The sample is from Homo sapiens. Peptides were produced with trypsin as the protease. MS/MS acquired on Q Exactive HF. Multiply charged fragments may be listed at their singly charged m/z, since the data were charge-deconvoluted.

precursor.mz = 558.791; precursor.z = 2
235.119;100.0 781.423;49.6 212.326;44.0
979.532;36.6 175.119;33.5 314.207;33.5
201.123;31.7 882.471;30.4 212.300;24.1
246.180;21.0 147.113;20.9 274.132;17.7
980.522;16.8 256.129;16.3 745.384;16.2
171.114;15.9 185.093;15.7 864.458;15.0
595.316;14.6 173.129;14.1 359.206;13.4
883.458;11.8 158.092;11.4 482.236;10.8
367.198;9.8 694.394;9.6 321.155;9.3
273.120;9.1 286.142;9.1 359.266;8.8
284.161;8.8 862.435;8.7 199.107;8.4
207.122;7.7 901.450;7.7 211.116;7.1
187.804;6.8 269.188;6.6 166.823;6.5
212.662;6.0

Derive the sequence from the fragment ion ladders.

Since the precursor at m/z 558.791 has charge 2+, its neutral mass is 1115.567 Da.

The y ions, taken from the C-terminus, build up from water plus a proton (19.018):
y1 175.119: +156.101 = R
y 482.236: +307.117 = residues not identified by this step
y 595.316: +113.080 = L/I
y 694.394: +99.078 = V
y 781.423: +87.029 = S
y 882.471: +101.048 = T
y 979.532: +97.061 = P
The whole peptide (MH+) lies 137.04 above the last y ion, matching H

From these steps alone: HPTSVL[gap 307.117]R. Mass does not tell L from I, so L stands for either.

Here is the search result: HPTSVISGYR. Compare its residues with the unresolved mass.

- SGY: calculated 307.117, observed 307.117
Peptide mass: 1115.572 Da (calculated).

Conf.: 0.99
Fragment matches: 175.119 = y1; 482.236 = y4; 595.316 = y5; 694.394 = y6; 781.423 = y7; 882.471 = y8; 979.532 = y9; 235.119 = b2; 158.092 = y1-NH3; 321.155 = y2-NH3; 864.458 = y8-H2O; 207.122 = a2; 171.114 = internal PT-CO; 173.129 = internal IS-CO; 199.107 = internal PT; 201.123 = internal IS; 286.142 = internal PTS